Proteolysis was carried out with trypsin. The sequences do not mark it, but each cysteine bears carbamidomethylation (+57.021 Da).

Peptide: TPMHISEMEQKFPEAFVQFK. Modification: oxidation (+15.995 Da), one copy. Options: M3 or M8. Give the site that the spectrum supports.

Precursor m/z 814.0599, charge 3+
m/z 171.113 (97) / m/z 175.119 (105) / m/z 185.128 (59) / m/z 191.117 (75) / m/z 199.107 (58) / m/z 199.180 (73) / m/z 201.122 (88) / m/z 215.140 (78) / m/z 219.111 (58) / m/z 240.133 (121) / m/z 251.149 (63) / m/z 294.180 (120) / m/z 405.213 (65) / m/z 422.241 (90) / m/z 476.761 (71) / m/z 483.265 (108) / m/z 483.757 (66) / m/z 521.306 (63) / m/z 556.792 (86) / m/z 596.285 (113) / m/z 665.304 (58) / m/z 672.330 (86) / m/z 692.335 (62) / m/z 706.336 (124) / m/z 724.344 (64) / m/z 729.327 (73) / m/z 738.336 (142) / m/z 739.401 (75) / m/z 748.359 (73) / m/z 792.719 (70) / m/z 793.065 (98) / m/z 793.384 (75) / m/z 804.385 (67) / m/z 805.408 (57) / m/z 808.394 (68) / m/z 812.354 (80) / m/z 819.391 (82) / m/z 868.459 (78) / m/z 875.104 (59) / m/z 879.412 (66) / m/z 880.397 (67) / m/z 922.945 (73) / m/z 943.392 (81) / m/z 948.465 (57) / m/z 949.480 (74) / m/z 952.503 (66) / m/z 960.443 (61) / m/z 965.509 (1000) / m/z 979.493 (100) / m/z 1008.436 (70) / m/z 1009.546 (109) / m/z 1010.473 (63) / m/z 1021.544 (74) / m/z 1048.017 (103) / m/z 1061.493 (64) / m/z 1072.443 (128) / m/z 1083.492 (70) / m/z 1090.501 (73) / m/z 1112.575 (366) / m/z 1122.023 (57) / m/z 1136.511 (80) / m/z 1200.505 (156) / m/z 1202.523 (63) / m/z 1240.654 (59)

The modification is located at M3, i.e. TPM[+15.9949]HISEMEQKFPEAFVQFK. Looking at b5 at 596.285, y16^2+ at 979.493 and y17^2+ at 1048.017, the match is with M3, not with M8.

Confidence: 99%
Matched peaks: 171.11: a2 | 191.12: int. AF-28 | 199.11: b2 | 201.12: int. IS | 219.11: int. AF | 251.15: int. HI | 294.18: y2 | 405.21: y3-17 | 422.24: y3 | 483.27: y8^2+ | 521.31: y4 | 556.79: y9^2+ | 596.29: b5 | 665.30: b6-18 | 672.33: int. PEAFVQ | 729.33: b12-18^2+ | 738.34: b12^2+ | 739.40: y6 | 748.36: b7-64 | 808.39: parent-17^3+ | 812.35: b7 | 868.46: y7 | 922.95: y15^2+ | 943.39: b8 | 948.47: y8-17 | 960.44: b16^2+ | 965.51: y8 | 979.49: y16^2+ | 1048.02: y17^2+ | 1072.44: b9 | 1112.58: y9 | 1200.51: b10 | 1240.65: y10